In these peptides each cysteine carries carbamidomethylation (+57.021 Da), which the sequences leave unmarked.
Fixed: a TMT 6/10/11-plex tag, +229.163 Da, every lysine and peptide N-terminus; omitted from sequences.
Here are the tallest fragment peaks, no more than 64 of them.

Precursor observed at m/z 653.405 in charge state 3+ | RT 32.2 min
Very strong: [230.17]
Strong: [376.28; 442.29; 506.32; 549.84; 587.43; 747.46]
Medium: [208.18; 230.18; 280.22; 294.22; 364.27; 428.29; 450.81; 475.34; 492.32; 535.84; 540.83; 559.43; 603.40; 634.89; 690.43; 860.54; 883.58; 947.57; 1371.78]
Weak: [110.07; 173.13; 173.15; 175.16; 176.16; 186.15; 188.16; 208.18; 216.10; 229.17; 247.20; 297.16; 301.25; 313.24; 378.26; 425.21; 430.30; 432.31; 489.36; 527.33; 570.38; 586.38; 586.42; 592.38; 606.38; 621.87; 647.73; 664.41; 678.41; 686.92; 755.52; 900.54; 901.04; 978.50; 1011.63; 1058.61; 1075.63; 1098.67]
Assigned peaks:
376.28 y1 +K
475.34 y2 +V
603.40 y3 +Q
690.43 y4 +S
747.46 y5 +G
860.54 y6 +L
947.57 y7 +S
1075.63 y8 +Q
1371.78 y11 +PAQ
587.43 b1 +K
294.22 b1^2
755.52 b3 +PA
378.26 b3^2
883.58 b4 +Q
442.29 b4^2
1011.63 b5 +Q
506.32 b5^2
1098.67 b6 +S
549.84 b6^2
606.38 b7^2 +L
634.89 b8^2 +G
678.41 b9^2 +S
586.38 y3-17
1058.61 y8-17
540.83 b6-18^2
559.43 a1
647.73 precursor-17^3
216.10 QS internal
297.16 PAQ internal
425.21 PAQQ internal
230.17 tag ion
Leading candidate: KPAQQSLGSQVK
Conf.: secure, 99%
Formula: C78[13C]12H155N20[15N]3O24 | Monoisotopic mass: 1957.1929 Da | Bonds covered: 10 of 11 | Taxon: Homo sapiens | Measured neutral mass: 1957.193 Da

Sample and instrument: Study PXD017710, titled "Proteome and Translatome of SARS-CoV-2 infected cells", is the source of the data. Species sampled: Homo sapiens. The sample: run type: fraction series; material: cells; fraction: 7. Digestion was done with trypsin. Measured on Q Exactive HF (HCD).